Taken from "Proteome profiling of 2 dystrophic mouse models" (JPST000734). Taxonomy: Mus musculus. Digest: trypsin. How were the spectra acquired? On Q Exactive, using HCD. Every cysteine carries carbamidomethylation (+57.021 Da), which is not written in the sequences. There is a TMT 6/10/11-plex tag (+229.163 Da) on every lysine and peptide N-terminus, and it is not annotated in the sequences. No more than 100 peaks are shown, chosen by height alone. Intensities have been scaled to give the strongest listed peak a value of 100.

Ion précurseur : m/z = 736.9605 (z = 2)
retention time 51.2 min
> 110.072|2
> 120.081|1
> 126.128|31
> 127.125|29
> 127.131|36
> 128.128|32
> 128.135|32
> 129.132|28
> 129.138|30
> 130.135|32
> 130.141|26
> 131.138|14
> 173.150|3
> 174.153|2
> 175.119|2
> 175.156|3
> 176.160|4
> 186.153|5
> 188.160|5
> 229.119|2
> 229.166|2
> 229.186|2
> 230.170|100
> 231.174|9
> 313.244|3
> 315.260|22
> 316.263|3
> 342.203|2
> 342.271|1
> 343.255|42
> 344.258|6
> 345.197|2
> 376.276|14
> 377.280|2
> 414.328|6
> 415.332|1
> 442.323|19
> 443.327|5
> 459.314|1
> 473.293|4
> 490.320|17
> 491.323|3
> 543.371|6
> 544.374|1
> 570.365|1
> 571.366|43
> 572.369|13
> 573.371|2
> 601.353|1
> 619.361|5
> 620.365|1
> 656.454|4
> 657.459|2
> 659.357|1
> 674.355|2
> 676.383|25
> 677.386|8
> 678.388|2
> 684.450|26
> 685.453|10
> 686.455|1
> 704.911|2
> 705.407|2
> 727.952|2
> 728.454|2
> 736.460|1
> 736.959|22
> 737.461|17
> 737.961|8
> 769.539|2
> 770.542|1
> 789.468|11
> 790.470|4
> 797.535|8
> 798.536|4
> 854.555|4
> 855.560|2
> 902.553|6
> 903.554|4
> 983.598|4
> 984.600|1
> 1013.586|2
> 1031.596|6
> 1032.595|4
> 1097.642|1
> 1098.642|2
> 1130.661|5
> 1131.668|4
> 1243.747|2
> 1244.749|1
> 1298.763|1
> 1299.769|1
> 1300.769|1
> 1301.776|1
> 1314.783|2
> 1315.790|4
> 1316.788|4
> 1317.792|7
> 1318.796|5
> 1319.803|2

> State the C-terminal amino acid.
Lysine [K].

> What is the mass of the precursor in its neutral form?
The m/z less the proton mass (1.00728), all multiplied by 2, is 1471.906 Da.

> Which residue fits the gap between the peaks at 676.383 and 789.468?
That is a gap of 113.085, so it matches leucine or isoleucine (L/I) (residue mass 113.084).

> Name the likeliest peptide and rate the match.
LVELIGENK
Confidence: confident, 99%

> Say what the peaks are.
126.13 → reporter ion
127.13 → reporter ion
127.13 → reporter ion
128.13 → reporter ion
128.14 → reporter ion
129.13 → reporter ion
129.14 → reporter ion
130.14 → reporter ion
130.14 → reporter ion
131.14 → reporter ion
229.12 → internal-VE
230.17 → intact tag
231.17 → intact tag isotope
315.26 → a1
316.26 → a1 isotope
342.20 → internal-VEL
343.26 → b1
344.26 → b1 isotope
376.28 → y1
377.28 → y1 isotope
414.33 → a2
415.33 → a2 isotope
442.32 → b2
443.33 → b2 isotope
473.29 → y2-NH3
490.32 → y2
491.32 → y2 isotope
543.37 → a3
544.37 → a3 isotope
571.37 → b3
572.37 → b3 isotope
573.37 → b3 2nd isotope
601.35 → y3-H2O
619.36 → y3
620.37 → y3 isotope
656.45 → a4
657.46 → a4 isotope
659.36 → y4-NH3
676.38 → y4
677.39 → y4 isotope
678.39 → y4 2nd isotope
684.45 → b4
685.45 → b4 isotope
686.46 → b4 2nd isotope
727.95 → p-H2O++
728.45 → p-H2O++ isotope
736.96 → p++
737.46 → p++ isotope
737.96 → p++ 2nd isotope
769.54 → a5
770.54 → a5 isotope
789.47 → y5
790.47 → y5 isotope
797.54 → b5
798.54 → b5 isotope
854.56 → b6
855.56 → b6 isotope
902.55 → y6
903.55 → y6 isotope
983.60 → b7
984.60 → b7 isotope
1013.59 → y7-H2O
1031.60 → y7
1032.60 → y7 isotope
1097.64 → b8
1098.64 → b8 isotope
1130.66 → y8
1131.67 → y8 isotope

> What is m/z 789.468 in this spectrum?
The peak at m/z 789.468 is assigned to y5, which represents the last 5 residues (IGENK), charge 1+.

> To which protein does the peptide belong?
Guanylate-binding protein 6 (Gbp6, A0A0G2JDV3), residues 381 to 389 (not unique: other genes encoding it, 2).

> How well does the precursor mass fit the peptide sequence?
Referenced to the computed m/z of 736.9581, the error is +3.3 ppm.

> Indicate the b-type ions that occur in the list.
b1, b2, b3, b4, b5, b6, b7 and b8.